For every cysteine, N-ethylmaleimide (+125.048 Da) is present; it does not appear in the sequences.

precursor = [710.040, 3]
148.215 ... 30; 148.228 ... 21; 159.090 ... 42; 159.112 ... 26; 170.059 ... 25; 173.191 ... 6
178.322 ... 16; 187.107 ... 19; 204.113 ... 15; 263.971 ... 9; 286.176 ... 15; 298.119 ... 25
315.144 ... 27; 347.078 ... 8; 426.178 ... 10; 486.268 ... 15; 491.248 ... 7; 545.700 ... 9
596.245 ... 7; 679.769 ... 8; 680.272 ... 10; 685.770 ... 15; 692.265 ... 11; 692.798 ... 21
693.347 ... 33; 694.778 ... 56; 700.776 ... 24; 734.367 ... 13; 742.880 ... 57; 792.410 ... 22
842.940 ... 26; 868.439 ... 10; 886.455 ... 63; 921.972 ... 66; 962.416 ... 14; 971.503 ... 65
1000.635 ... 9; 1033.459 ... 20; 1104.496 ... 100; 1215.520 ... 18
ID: SVVASTVVGNGADQVSQPTRR
Chance of being right: 90%
Competing matches: -
Modified residues: none
Molecular formula: C87H150N30O32
Theoretical neutral mass: 2127.1032 Da
Matched intensity: 42%
Backbone bonds with an ion: 9 of 20
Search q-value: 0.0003
Assignments:
| m/z | ion |
|---|---|
| 159.112 | a2 |
| 187.107 | b2 |
| 286.176 | b3 |
| 486.268 | y8++ |
| 693.347 | y13++ |
| 734.367 | y14-NH3++ |
| 742.880 | y14++ |
| 792.410 | y15++ |
| 842.940 | y16++ |
| 886.455 | y17++ |
| 921.972 | y18++ |
| 971.503 | b11 |
Another precursor seems to contribute: WQAACSGVQESK, charge 2, m/z 709.82; its peaks: b2 315.144, y4 491.248, y8 962.416, y9 1033.459, y10 1104.496

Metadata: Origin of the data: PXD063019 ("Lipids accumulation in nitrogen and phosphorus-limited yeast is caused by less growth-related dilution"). The study's record names Yarrowia lipolytica and Rhodotorula toruloides. Experimental condition: strain: IFO0880; material: cells; method: label-free data-dependent acquisition, Orbitrap Fusion Lumos. Protease used: trypsin. Peptide fragmentation: HCD.